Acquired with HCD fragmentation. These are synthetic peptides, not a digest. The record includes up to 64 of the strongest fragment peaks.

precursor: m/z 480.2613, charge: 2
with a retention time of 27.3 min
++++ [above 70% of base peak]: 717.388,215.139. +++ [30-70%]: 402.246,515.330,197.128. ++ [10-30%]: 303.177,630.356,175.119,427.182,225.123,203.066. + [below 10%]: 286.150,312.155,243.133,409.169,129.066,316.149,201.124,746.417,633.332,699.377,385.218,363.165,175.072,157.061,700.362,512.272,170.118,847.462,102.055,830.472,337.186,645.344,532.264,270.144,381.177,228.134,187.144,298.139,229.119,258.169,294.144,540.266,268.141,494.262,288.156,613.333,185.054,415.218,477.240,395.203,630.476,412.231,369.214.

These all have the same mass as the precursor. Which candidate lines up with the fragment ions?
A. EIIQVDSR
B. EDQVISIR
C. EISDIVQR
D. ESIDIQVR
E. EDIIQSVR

C, EISDIVQR.

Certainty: very high, 99%
Interpreted peaks: a1 at 102.055, int. SD-CO at 175.072, y1 at 175.119, int. SD-H2O at 185.054, int. IS at 201.124, int. SD at 203.066, a2 at 215.139, b2-H2O at 225.123, int. VQ at 228.134, int. DI at 229.119, b2 at 243.133, y4 2+ at 258.169, y2-NH3 at 286.150, int. ISD-H2O at 298.139, y2 at 303.177, b3-H2O at 312.155, int. ISD at 316.149, y3-NH3 at 385.218, y3 at 402.246, int. SDIV at 415.218, b4-H2O at 427.182, y4 at 515.330, b5-H2O at 540.266, y5-NH3 at 613.333, y5 at 630.356, y6-H2O at 699.377, y6-NH3 at 700.362, y6 at 717.388, y7 at 830.472